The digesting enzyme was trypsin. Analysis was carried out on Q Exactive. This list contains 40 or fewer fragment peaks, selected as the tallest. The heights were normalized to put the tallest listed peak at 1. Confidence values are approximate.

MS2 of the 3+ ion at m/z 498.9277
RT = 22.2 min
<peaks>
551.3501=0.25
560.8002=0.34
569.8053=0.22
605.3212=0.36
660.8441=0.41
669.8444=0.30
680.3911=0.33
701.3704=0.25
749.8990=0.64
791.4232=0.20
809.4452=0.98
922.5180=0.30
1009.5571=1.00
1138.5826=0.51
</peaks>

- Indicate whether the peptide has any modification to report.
  No modification to report.

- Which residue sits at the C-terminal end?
  Lysine (K)

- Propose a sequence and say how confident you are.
  GVEAESIEELYKK
Probability: 99%

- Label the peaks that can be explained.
  y4	551.3501
y9-H2O++	560.8002
y9++	569.8053
y10++	605.3212
y11-H2O++	660.8441
y11++	669.8444
y5	680.3911
y6-H2O	791.4232
y6	809.4452
y7	922.5180
y8	1009.5571
y9	1138.5826

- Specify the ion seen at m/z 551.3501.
  It is y4 at m/z 551.3501: the last 4 residues (LYKK), charge 1+.

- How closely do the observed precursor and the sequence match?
  By calculation the m/z is 498.9277, which means an error of 0.0 ppm.

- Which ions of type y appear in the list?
  y4, y5, y6, y7, y8, y9, y10 and y11.

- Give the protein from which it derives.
  Large ribosomal subunit protein uL18z (RPL5A, Q8LBI1), residues 229 to 241; the same sequence is also encoded elsewhere (other genes: 4).